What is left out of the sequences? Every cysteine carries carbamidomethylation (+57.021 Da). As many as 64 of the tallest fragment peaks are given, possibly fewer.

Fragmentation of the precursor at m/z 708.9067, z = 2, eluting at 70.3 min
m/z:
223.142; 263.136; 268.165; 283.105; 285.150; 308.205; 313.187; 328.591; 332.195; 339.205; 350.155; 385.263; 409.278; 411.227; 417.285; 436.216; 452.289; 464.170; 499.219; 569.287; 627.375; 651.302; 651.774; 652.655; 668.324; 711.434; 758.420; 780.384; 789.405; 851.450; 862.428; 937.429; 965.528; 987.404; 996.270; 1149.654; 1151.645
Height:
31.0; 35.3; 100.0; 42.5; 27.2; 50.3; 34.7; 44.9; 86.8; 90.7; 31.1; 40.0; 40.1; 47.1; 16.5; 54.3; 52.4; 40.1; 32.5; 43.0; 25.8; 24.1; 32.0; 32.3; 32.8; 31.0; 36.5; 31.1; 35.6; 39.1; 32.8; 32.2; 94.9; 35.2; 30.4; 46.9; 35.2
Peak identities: 268.17 [b2] | 313.19 [int(QAI)] | 339.21 [b3] | 452.29 [b4] | 651.30 [y6-NH3] | 668.32 [y6] | 965.53 [y9] | 1149.65 [y11] | 1151.65 [b11-H2O]
Peptide: [Delta:H(2)C(2)]-LQAILLADSFATK
Confidence: 40%
Not ruled out: none of these, probability 60%
Observed mass: 1415.799 Da

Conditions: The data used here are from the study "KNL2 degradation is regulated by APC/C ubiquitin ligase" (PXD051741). Species sampled: Arabidopsis thaliana. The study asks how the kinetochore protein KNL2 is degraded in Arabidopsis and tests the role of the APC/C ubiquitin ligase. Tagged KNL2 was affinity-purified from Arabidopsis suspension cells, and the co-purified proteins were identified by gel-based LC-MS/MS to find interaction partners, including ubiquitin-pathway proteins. Conditions of this sample: extract: IgG bead affinity purification, in-gel tryptic digest. Digestion protease: trypsin. Instrument: maXis.